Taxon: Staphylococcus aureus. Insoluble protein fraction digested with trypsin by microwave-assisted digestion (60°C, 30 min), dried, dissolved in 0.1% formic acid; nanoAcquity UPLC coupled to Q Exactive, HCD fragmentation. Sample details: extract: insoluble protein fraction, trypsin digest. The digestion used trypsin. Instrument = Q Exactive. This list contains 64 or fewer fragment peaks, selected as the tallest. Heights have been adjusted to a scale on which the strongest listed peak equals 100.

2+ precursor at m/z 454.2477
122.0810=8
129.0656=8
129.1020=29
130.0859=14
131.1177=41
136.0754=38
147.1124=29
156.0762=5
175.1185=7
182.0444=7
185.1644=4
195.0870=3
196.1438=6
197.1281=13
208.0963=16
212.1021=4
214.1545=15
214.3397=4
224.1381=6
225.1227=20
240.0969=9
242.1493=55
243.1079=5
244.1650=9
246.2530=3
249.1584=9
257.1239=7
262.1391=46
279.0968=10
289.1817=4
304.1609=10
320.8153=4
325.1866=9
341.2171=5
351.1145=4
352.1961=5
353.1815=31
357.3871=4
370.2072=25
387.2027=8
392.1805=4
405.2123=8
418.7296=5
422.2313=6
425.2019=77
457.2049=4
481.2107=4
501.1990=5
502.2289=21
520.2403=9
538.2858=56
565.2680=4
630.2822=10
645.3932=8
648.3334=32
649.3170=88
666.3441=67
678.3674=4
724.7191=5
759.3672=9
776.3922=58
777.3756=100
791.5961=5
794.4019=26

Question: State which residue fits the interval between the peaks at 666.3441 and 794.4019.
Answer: A gap of 128.0578 fits glutamine (Q), residue mass 128.0586.

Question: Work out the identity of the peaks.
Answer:
- 129.1020: y1-H2O
- 130.0859: y1-NH3
- 136.0754: imm Y
- 147.1124: y1
- 214.1545: a2
- 224.1381: b2-H2O
- 225.1227: b2-NH3
- 242.1493: b2
- 257.1239: internal-QQ
- 262.1391: y2
- 279.0968: internal-YD
- 352.1961: b3-H2O
- 353.1815: b3-NH3
- 370.2072: b3
- 392.1805: internal-LYD
- 405.2123: internal-QLY
- 425.2019: y3
- 520.2403: internal-QLYD
- 538.2858: y4
- 648.3334: y5-H2O
- 649.3170: y5-NH3
- 666.3441: y5
- 776.3922: y6-H2O
- 777.3756: y6-NH3
- 794.4019: y6

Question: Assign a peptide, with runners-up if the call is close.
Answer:
- LQQLYDK, confident, 99%